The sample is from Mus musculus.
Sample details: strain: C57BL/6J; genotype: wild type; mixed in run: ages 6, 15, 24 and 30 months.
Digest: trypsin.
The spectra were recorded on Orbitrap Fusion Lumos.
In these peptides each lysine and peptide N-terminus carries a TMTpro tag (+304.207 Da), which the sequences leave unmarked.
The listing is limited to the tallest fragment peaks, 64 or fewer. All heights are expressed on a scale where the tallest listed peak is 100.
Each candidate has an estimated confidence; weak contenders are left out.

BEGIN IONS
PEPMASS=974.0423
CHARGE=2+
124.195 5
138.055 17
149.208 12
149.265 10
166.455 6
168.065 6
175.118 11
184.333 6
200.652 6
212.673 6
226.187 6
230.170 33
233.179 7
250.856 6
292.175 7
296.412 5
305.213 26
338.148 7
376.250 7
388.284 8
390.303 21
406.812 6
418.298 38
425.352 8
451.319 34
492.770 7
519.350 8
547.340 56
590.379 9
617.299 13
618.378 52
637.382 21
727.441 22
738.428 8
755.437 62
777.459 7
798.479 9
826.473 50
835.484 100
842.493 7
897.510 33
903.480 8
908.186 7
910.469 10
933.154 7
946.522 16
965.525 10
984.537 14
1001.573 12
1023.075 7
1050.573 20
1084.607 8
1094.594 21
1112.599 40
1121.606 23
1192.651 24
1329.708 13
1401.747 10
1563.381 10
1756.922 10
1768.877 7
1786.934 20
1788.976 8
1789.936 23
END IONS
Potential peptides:
1) IEAHAASQPTGEK | 99%
Calculated monoisotopic mass: 1946.0718 Da
Explained intensity: 69%
Bonds covered: 11 of 12
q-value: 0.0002
Protein match: Zinc transporter ZIP4 (Slc39a4, Q78IQ7)
Protein's organism: Mus musculus
Order taken from the database: G11-E12
Labelled peaks:
intact tag	305.213
int(EAH)	338.148
a1	390.303
b1	418.298
y1	451.319
b7^2	492.770
a2	519.350
b2	547.340
a3	590.379
b3	618.378
y3	637.382
a4	727.441
y4	738.428
b4	755.437
a5	798.479
b5	826.473
y5	835.484
b6	897.510
y6-NH3	946.522
precursor-NH3^2	965.525
b7	984.537
y7	1050.573
a8	1084.607
b8-H2O	1094.594
b8	1112.599
y8	1121.606
y9	1192.651
y10	1329.708